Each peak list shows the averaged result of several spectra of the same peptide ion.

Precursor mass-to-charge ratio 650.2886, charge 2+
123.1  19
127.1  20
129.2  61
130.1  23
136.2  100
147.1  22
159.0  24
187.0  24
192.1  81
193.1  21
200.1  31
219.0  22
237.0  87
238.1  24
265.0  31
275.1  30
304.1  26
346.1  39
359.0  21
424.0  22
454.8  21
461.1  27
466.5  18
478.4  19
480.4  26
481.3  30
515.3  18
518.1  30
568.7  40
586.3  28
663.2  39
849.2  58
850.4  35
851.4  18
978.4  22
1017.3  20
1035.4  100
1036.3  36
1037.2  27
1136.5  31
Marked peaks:
- y1, 147.1
- a2, 237.0
- b2, 265.0
- y2, 275.1
- b3-H2O, 304.1
- y3, 346.1
- y4, 461.1
- y10^2, 518.1
- y11^2, 568.7
- y6, 663.2
- y8, 849.2
- y8 isotope, 850.4
- y9, 978.4
- y10-H2O, 1017.3
- y10, 1035.4
- y10 isotope, 1036.3
- y11, 1136.5
Putative peptide: YTGEGESDDAKK
Chance of being right: 0.99
Lower-ranked matches: none
Molecular formula: C53H82N14O24 | Calculated monoisotopic mass: 1298.5626 Da | Share of listed intensity explained: 49% | Order taken from the database: G5-E6, S7-D8

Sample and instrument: Organism: Zea mays. Fragmentation = HCD. Fragments were measured at unit resolution, so match them within 0.5 m/z.